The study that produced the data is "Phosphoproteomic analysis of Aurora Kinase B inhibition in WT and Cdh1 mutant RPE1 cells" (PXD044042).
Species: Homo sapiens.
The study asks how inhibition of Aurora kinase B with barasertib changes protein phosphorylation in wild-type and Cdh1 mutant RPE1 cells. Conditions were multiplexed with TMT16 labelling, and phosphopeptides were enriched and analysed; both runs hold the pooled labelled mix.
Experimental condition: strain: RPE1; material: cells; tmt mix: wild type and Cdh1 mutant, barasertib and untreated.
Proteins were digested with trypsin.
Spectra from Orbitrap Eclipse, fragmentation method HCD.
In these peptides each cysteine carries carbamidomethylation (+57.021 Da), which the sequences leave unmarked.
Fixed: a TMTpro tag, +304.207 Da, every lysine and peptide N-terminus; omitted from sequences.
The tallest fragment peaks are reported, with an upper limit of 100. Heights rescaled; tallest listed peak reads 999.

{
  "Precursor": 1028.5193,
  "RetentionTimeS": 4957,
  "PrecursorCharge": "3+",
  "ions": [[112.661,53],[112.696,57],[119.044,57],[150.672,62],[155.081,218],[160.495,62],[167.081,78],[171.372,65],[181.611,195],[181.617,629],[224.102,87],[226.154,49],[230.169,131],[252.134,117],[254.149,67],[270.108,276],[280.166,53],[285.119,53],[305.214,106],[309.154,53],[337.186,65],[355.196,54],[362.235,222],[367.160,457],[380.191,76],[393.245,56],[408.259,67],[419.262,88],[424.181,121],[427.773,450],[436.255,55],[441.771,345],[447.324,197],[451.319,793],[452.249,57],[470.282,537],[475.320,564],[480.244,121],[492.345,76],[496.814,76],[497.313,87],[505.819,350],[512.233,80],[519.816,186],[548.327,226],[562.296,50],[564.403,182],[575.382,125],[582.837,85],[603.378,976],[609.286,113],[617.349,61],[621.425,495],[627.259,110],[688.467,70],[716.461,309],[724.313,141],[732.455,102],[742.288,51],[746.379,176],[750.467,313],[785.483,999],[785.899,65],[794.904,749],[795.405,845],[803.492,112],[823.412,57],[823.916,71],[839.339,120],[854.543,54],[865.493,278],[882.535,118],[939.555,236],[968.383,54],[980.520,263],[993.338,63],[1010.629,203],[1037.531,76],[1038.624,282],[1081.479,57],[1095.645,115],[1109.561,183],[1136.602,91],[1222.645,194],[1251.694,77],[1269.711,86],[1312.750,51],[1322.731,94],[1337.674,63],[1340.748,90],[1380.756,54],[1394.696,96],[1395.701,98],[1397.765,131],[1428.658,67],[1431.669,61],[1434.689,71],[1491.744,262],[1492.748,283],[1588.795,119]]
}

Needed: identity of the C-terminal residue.
Lysine, written K.

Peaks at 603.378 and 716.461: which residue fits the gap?
Gap 113.083: leucine or isoleucine (L/I), residue mass 113.084.

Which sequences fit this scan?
{"GIQLS[Phospho]PGVGSSAGPPGDLEDDEGLK": "99%"}

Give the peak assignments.
m/z 155.081: int(PG)
m/z 252.134: int(GPP)
m/z 254.149: int(PGV)
m/z 270.108: int(PGD)
m/z 305.214: intact tag
m/z 309.154: int(GPPG)
m/z 362.235: b1
m/z 367.160: int(PPGD)
m/z 447.324: a2
m/z 451.319: y1
m/z 475.320: b2
m/z 480.244: int(PPGDL)
m/z 512.233: int(PGDLE)
m/z 564.403: y2
m/z 575.382: a3
m/z 603.378: b3
m/z 609.286: int(PPGDLE)
m/z 621.425: y3
m/z 627.259: int(PGDLED)
m/z 688.467: a4
m/z 716.461: b4
m/z 732.455: y4-H2O
m/z 746.379: y11 2+
m/z 750.467: y4
m/z 785.483: b5-H3PO4
m/z 785.899: y12-H2O 2+
m/z 794.904: y12 2+
m/z 795.405: y12 2+ M+1
m/z 823.412: y13 2+
m/z 823.916: y13 2+ M+1
m/z 865.493: y5
m/z 882.535: b6-H3PO4
m/z 939.555: b7-H3PO4
m/z 980.520: b6
m/z 1037.531: b7
m/z 1038.624: b8-H3PO4
m/z 1095.645: b9-H3PO4
m/z 1109.561: y7
m/z 1136.602: b8
m/z 1222.645: y8
m/z 1269.711: b11-H3PO4
m/z 1337.674: y9
m/z 1340.748: b12-H3PO4
m/z 1394.696: y10
m/z 1395.701: y10 M+1
m/z 1397.765: b13-H3PO4
m/z 1491.744: y11
m/z 1492.748: y11 M+1
m/z 1588.795: y12